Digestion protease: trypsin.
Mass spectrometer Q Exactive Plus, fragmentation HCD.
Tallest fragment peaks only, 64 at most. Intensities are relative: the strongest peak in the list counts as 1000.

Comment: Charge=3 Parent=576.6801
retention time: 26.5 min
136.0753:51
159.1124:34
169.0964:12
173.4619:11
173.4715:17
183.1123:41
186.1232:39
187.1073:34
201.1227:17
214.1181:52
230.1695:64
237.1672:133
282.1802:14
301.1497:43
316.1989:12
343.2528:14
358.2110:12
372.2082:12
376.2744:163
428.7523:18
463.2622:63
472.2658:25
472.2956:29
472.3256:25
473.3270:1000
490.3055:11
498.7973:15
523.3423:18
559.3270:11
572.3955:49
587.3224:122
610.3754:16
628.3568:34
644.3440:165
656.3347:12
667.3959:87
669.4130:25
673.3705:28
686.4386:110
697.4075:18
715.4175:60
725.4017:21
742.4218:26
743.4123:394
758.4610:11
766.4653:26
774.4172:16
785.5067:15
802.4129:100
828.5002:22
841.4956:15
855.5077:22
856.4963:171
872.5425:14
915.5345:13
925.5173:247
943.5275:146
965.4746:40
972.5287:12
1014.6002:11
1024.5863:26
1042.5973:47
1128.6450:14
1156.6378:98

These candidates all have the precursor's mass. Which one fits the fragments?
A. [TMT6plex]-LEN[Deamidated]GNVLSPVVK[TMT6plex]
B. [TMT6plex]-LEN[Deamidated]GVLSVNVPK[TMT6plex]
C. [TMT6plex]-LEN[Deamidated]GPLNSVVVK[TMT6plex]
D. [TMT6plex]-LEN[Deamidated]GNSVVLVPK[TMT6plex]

It is B, [TMT6plex]-LEN[Deamidated]GVLSVNVPK[TMT6plex]. Matched b and y ion counts: 5 for A, 16 for B, 5 for C and 9 for D.

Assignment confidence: 99%
Assigned peaks:
376.2744 → y1
473.3270 → y2
237.1672 → y2^2
572.3955 → y3
686.4386 → y4
785.5067 → y5
872.5425 → y6
343.2528 → b1
472.2956 → b2
587.3224 → b3
644.3440 → b4
743.4123 → b5
856.4963 → b6
943.5275 → b7
1042.5973 → b8
1156.6378 → b9
669.4130 → y4-NH3
855.5077 → y6-NH3
725.4017 → b5-H2O
925.5173 → b7-H2O
1024.5863 → b8-H2O
559.3270 → a3
715.4175 → a5
828.5002 → a6
915.5345 → a7
1014.6002 → a8
1128.6450 → a9
159.1124 → internal SV-CO
169.0964 → internal SV-H2O
183.1123 → internal LS-H2O
186.1232 → internal VN-CO
187.1073 → internal SV
201.1227 → internal LS
214.1181 → internal VN
301.1497 → internal SVN
230.1695 → whole tag